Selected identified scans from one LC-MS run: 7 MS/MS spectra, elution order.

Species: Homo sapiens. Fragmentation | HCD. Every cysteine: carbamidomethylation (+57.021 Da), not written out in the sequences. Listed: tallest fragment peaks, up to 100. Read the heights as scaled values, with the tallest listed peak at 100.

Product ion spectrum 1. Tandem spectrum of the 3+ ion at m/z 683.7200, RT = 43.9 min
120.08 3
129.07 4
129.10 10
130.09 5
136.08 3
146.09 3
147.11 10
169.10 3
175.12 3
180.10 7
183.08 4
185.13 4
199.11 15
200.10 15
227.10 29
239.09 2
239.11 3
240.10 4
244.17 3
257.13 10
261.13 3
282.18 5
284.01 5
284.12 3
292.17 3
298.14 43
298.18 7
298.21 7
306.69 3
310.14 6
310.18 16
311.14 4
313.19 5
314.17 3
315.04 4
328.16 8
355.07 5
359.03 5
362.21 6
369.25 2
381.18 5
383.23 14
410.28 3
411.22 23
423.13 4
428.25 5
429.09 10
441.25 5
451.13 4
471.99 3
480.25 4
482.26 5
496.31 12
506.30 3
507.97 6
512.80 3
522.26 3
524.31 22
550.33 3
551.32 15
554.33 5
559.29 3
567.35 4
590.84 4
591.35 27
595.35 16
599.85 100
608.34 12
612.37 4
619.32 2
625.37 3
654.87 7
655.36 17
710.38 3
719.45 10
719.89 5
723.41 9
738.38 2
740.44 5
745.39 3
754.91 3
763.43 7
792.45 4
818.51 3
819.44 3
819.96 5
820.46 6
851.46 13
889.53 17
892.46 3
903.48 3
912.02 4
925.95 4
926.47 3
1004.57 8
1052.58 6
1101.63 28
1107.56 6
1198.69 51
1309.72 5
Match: PEALLAQQPPDAVKPAIYK
Match confidence: 0.99
Other candidates: nothing close
Annotated peaks:
599.85: y11(2+)
1198.69: y11
298.14: b3
227.10: b2
1101.63: y10
591.35: y5
411.22: b4
524.31: b5
655.36: y12-NH3(2+)
595.35: b6
310.18: y2
551.32: y10(2+)
200.10: AQ internal
199.11: a2
383.23: a4
851.46: b8
496.31: a5
608.34: PPDAVK internal
147.11: y1
129.10: y1-H2O
257.13: QQ internal
723.41: b7
1004.57: y9
328.16: AQQ internal
298.21: ALL internal
654.87: y12-H2O(2+)
763.43: y14(2+)
310.14: PPD internal
820.46: y15(2+) isotope
282.18: PAI internal
819.96: y15(2+)
313.19: LAQ internal
130.09: y1-NH3
441.25: LAQQ internal
381.18: PPDA internal
1309.72: y12-NH3
590.84: y11-H2O(2+)
567.35: a6
185.13: AL internal
480.25: PPDAV internal
912.02: y17(2+)
818.51: y7
169.10: PA internal
292.17: y2-H2O
136.08: Imm-Y
314.17: EAL internal
410.28: KPAI internal
754.91: y14-NH3(2+)
506.30: b5-H2O
284.12: PDA internal
369.25: ALLA internal

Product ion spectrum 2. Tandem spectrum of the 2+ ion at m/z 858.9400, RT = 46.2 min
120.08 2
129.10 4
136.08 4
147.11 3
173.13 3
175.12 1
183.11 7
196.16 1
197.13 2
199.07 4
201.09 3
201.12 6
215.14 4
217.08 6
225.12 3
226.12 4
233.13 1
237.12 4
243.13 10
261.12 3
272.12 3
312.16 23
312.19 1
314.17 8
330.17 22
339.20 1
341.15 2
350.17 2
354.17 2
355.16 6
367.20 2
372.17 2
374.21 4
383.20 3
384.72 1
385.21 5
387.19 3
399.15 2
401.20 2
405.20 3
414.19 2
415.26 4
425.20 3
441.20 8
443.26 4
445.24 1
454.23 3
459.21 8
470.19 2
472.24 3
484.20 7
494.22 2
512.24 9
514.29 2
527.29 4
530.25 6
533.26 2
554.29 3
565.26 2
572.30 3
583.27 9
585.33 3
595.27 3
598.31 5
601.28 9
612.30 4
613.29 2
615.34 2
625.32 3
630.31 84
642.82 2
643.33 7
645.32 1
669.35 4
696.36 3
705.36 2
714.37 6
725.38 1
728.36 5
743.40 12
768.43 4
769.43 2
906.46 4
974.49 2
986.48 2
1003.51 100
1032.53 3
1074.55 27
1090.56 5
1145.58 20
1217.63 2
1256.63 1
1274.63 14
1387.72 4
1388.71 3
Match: LSELEAAPYLPQEEK
Match confidence: 0.99
Other candidates: nothing close
Annotated peaks:
1003.51: y8
630.31: y5
1074.55: y9
312.16: b3-H2O
330.17: b3
1145.58: y10
1274.63: y11
743.40: y6
243.13: EL internal
459.21: SELE internal
314.17: LEA internal
484.20: PQEE internal
183.11: b2-H2O
643.33: b6
355.16: PQE internal
217.08: SE internal
201.12: b2
714.37: b7
385.21: LEAA internal
728.36: PYLPQE internal
226.12: PQ internal
136.08: Imm-Y
612.30: y5-H2O
1387.72: y12
374.21: PYL internal
906.46: y7
129.10: y1-H2O
215.14: EL-CO internal
199.07: SE-H2O internal
625.32: b6-H2O
387.19: y3-H2O
201.09: EA internal
572.30: b5
272.12: EAA internal
261.12: PY internal
405.20: y3
696.36: b7-H2O
147.11: y1
225.12: EL-H2O internal
554.29: b5-H2O
173.13: a2
354.17: ELE-H2O internal
372.17: ELE internal
615.34: a6
533.26: y4
974.49: b9
986.48: y8-NH3
445.24: APYL internal
339.20: LPQ internal
1256.63: y11-H2O
233.13: PY-CO internal
725.38: y6-H2O

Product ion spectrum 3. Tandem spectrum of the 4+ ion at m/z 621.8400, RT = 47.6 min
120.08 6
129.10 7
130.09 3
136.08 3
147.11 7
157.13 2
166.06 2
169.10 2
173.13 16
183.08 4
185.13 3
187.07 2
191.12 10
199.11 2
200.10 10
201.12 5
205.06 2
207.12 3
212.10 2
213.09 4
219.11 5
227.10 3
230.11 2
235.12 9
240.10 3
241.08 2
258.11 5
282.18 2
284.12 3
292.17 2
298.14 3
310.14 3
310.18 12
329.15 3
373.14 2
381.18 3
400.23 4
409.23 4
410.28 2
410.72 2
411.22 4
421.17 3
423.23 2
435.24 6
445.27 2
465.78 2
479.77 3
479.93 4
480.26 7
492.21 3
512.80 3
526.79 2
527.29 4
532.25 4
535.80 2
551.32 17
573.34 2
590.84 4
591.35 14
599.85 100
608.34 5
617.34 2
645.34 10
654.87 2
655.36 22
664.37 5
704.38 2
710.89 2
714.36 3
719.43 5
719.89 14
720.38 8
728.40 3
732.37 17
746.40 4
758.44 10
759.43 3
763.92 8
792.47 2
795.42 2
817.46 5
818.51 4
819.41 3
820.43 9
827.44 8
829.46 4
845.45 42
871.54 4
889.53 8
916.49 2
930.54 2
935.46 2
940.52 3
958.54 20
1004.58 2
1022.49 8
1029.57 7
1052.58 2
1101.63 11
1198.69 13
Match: SLPHPEALLAQQ(deam)PPDAVKPAIYK
Match confidence: 0.85
Other candidates: SLPHPEALLAQ(deam)QPPDAVKPAIYK - 0.05
Annotated peaks under the best match:
599.85: y11(2+)
845.45: b8
655.36: y12-H2O(2+)
958.54: b9
551.32: y10(2+)
732.37: b7
173.13: a2
591.35: y5
719.89: y13-NH3(2+)
1198.69: y11
310.18: y2
1101.63: y10
200.10: AQ internal
645.34: PHPEAL internal
235.12: PH internal
763.92: y14(2+)
827.44: b8-H2O
1029.57: b10
147.11: y1
129.10: y1-H2O
435.24: b4
258.11: QQ(deam) internal
664.37: y12(2+)
608.34: PPDAVK internal
201.12: b2
817.46: a8
400.23: y11(3+)
532.25: PHPEA internal
818.51: y7
411.22: PEAL internal
213.09: PD internal
590.84: y11-H2O(2+)
310.14: PPD internal
329.15: AQQ(deam) internal
298.14: PEA internal
130.09: y1-NH3
940.52: b9-H2O
136.08: Imm-Y
284.12: PDA internal
728.40: y13(2+)
207.12: PH-CO internal
479.77: b9(2+)
714.36: b7-H2O
381.18: PPDA internal
185.13: AL internal
227.10: PE internal
1004.58: y9
410.28: KPAI internal
157.13: AL-CO internal
230.11: QQ(deam)-CO internal
199.11: PE-CO internal
187.07: DA internal
704.38: a7
617.34: precursor-H2O(4+)
169.10: PA internal
930.54: a9
423.23: b8(2+)
282.18: PAI internal
292.17: y2-H2O

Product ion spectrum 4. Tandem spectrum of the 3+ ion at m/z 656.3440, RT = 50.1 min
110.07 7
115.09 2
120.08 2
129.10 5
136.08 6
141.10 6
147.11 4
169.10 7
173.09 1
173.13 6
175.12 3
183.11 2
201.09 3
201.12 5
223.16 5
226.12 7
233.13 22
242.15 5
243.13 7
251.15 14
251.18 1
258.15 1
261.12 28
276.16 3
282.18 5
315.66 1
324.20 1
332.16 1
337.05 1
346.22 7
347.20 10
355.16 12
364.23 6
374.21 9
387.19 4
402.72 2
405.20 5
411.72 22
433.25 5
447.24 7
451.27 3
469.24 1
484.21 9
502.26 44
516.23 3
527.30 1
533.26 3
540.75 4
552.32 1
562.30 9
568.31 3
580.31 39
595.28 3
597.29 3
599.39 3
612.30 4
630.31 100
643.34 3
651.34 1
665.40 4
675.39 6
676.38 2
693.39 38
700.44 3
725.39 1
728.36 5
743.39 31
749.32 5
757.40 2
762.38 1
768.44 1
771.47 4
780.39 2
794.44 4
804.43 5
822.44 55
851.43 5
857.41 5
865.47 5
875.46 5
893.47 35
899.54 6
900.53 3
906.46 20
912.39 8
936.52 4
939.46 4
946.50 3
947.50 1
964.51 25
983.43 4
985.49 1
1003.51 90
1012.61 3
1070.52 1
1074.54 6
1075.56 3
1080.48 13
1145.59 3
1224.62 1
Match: HLLSELEAAPYLPQEEK
Match confidence: 0.99
Other candidates: nothing close
Annotated peaks:
630.31: y5
1003.51: y8
822.44: b7
502.26: y8(2+)
580.31: b5
693.39: b6
893.47: b8
743.39: y6
261.12: PY internal
964.51: b9
233.13: PY-CO internal
411.72: b7(2+)
906.46: y7
251.15: b2
355.16: PQE internal
347.20: b6(2+)
484.21: PQEE internal
562.30: b5-H2O
374.21: PYL internal
447.24: b8(2+)
226.12: PQ internal
243.13: EL internal
110.07: Imm-H
346.22: b3-H2O
169.10: AP internal
141.10: AP-CO internal
136.08: Imm-Y
364.23: b3
1074.54: y9
675.39: b6-H2O
173.13: LS-CO internal
804.43: b7-H2O
223.16: a2
201.12: LS internal
433.25: b4-H2O
405.20: y3
129.10: y1-H2O
728.36: PYLPQE internal
875.46: b8-H2O
865.47: a8
387.19: y3-H2O
612.30: y5-H2O
665.40: a6
936.52: a9
147.11: y1
794.44: a7
533.26: y4
201.09: EA internal
946.50: b9-H2O
451.27: b4
1145.59: y10
276.16: y2
516.23: y4-NH3
183.11: LS-H2O internal
402.72: b7-H2O(2+)
1224.62: b11
725.39: y6-H2O
258.15: y2-H2O
552.32: a5
332.16: APY internal
173.09: EA-CO internal
985.49: y8-H2O
315.66: y5(2+)

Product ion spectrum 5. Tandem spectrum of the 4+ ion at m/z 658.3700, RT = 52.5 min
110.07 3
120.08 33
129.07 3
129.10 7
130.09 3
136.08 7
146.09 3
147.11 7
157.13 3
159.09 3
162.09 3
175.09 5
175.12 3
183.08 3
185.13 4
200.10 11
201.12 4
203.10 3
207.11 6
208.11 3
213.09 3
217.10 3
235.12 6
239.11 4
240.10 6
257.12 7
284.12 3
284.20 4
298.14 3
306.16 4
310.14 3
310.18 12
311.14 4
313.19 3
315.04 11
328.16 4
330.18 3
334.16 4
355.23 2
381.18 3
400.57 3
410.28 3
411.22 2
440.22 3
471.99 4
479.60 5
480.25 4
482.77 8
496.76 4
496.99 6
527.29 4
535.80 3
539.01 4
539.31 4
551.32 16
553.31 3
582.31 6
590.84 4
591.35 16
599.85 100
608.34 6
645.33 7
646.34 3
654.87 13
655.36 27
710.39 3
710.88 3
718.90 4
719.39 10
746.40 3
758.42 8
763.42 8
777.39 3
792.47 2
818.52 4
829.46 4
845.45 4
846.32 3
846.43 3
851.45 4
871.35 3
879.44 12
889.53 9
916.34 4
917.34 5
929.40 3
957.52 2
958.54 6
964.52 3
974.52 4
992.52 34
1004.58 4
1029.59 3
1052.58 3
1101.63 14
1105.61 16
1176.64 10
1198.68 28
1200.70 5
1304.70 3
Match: FSLPHPEALLAQQPPDAVKPAIYK
Match confidence: 0.90
Other candidates: nothing close
Annotated peaks:
599.85: y11(2+)
992.52: b9
120.08: Imm-F
1198.68: y11
655.36: y12-NH3(2+)
1105.61: b10
551.32: y10(2+)
591.35: y5
1101.63: y10
654.87: y12-H2O(2+)
879.44: b8
310.18: y2
200.10: AQ internal
1176.64: b11
719.39: y13-NH3(2+)
763.42: y14(2+)
645.33: PHPEAL internal
257.12: QQ internal
136.08: Imm-Y
147.11: y1
129.10: y1-H2O
608.34: PPDAVK internal
582.31: b5
207.11: a2
235.12: PH internal
328.16: AQQ internal
201.12: SL internal
480.25: PPDAV internal
185.13: AL internal
496.76: b9(2+)
718.90: y13-H2O(2+)
974.52: b9-H2O
590.84: y11-H2O(2+)
818.52: y7
1004.58: y9
964.52: a9
553.31: b10(2+)
130.09: y1-NH3
110.07: Imm-H
1304.70: b12
298.14: PEA internal
310.14: PPD internal
381.18: PPDA internal
284.12: PDA internal
440.22: b8(2+)
330.18: b3-H2O
157.13: AL-CO internal
313.19: LAQ internal
217.10: b2-H2O
213.09: PD internal
410.28: KPAI internal
411.22: PEAL internal

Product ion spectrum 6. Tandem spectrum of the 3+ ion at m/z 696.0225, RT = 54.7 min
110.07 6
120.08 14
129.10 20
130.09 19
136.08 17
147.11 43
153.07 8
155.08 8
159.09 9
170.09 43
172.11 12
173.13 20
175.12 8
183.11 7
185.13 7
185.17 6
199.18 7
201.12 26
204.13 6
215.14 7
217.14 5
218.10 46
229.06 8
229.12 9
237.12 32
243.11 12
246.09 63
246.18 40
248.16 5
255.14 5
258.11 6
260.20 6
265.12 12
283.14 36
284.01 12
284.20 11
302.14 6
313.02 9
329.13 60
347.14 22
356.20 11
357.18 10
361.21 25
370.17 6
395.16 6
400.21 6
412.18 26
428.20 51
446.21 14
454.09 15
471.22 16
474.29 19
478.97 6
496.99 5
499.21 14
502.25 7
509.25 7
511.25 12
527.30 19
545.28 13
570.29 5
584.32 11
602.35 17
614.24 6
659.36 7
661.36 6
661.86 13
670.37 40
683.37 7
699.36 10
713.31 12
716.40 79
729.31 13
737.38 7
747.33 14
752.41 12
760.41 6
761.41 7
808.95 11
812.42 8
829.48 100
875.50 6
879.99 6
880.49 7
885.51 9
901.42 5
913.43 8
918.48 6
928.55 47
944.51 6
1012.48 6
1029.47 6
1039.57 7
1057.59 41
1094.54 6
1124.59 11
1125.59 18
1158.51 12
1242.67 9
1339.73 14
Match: NMTVVDSPGQEVLNQLDVK
Match confidence: 0.99
Other candidates: nothing close
Annotated peaks:
829.48: y7
716.40: y6
246.09: b2
329.13: b3-H2O
428.20: b4-H2O
928.55: y8
218.10: a2
147.11: y1
1057.59: y9
246.18: y2
670.37: y12(2+)
283.14: PGQ internal
201.12: TV internal
412.18: PGQE internal
361.21: y3
347.14: b3
173.13: TV-CO internal
129.10: y1-H2O
474.29: y4
130.09: y1-NH3
602.35: y5
471.22: NQLD internal
1339.73: y12
747.33: b7
446.21: b4
545.28: b5
661.86: y12-NH3(2+)
511.25: PGQEV internal
243.11: NQ internal
1158.51: b11
356.20: LNQ internal
357.18: QEV internal
699.36: y6-NH3
1242.67: y11
229.12: EV internal
812.42: y15-NH3(2+)
155.08: PG internal
229.06: b2-NH3
183.11: TV-H2O internal
370.17: SPGQ internal
258.11: QE internal
661.36: y12-H2O(2+)
1029.47: b10
302.14: VDS internal
901.42: b9

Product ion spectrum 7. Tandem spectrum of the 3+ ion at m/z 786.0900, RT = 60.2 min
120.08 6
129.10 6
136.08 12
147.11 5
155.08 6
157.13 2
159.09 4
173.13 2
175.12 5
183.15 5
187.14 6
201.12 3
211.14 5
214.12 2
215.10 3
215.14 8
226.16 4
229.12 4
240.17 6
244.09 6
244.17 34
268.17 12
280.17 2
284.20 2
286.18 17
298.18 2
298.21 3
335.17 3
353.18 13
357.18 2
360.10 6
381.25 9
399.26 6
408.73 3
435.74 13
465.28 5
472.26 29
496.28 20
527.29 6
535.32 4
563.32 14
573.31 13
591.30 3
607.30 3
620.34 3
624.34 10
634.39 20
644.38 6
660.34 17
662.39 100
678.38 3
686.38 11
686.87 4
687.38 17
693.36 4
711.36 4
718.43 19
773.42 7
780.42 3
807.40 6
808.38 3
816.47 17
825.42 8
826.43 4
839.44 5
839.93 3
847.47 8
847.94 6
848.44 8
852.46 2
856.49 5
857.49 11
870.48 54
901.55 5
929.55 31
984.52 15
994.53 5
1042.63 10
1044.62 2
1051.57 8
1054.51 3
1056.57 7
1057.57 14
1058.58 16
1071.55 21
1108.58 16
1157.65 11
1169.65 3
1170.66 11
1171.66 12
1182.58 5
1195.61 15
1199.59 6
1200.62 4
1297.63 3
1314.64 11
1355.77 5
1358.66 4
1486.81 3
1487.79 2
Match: PPSAPLVPGLLDQSNPLSTPMPK
Match confidence: 0.99
Other candidates: nothing close
Annotated peaks:
662.39: b7
870.48: y8
244.17: y2
929.55: b10
472.26: y4
1071.55: y10
634.39: a7
496.28: PGLLD internal
660.34: y6
816.47: b9
984.52: y9
563.32: b6
435.74: y8(2+)
353.18: b4
573.31: y5
268.17: PGL internal
1314.64: y12
1157.65: b12
1042.63: b11
624.34: PGLLDQ internal
381.25: APLV internal
848.44: y16(2+) isotope
773.42: y7
847.94: y16(2+)
244.09: DQ internal
129.10: y1-H2O
644.38: b7-H2O
155.08: PG internal
211.14: PL internal
1182.58: y11-NH3
147.11: y1
183.15: PL-CO internal
901.55: a10
226.16: y2-H2O
535.32: a6
229.12: LD internal
780.42: precursor-NH3(3+)
201.12: LS internal
335.17: b4-H2O
1486.81: b15
591.30: y11-H2O(2+)
284.20: GLL internal
357.18: LDQ internal
852.46: y8-H2O
280.17: PLS-H2O internal
298.18: PLS internal
173.13: LS-CO internal